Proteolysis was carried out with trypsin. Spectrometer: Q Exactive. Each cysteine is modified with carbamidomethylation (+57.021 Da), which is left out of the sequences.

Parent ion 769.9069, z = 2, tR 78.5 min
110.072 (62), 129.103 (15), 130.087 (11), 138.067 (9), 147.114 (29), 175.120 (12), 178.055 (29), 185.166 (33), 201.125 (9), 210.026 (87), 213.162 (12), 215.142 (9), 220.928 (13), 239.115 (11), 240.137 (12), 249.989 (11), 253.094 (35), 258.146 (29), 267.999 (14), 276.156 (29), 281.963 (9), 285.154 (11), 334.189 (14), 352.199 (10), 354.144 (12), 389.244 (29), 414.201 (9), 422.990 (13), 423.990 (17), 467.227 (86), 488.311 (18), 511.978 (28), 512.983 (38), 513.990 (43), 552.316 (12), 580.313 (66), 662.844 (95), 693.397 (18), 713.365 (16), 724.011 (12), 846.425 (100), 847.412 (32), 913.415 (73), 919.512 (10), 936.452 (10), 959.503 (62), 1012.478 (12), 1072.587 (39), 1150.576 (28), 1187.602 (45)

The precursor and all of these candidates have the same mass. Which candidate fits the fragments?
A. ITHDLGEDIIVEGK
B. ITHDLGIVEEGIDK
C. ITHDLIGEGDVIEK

Answer: C
Matched ions (b and y): 10 for A, 10 for B and 16 for C.

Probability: 0.99
Peak annotations: 110.07 -> immonium H; 129.10 -> y1-H2O; 130.09 -> y1-NH3; 147.11 -> y1; 185.17 -> VI-CO internal; 213.16 -> VI internal; 215.14 -> b2; 239.12 -> TH internal; 253.09 -> HD internal; 258.15 -> y2-H2O; 276.16 -> y2; 334.19 -> b3-H2O; 352.20 -> b3; 354.14 -> THD internal; 389.24 -> y3; 467.23 -> b4; 488.31 -> y4; 552.32 -> a5; 580.31 -> b5; 662.84 -> y12^2; 693.40 -> b6; 713.37 -> y13^2; 846.43 -> y8; 959.50 -> y9; 1072.59 -> y10; 1150.58 -> b11; 1187.60 -> y11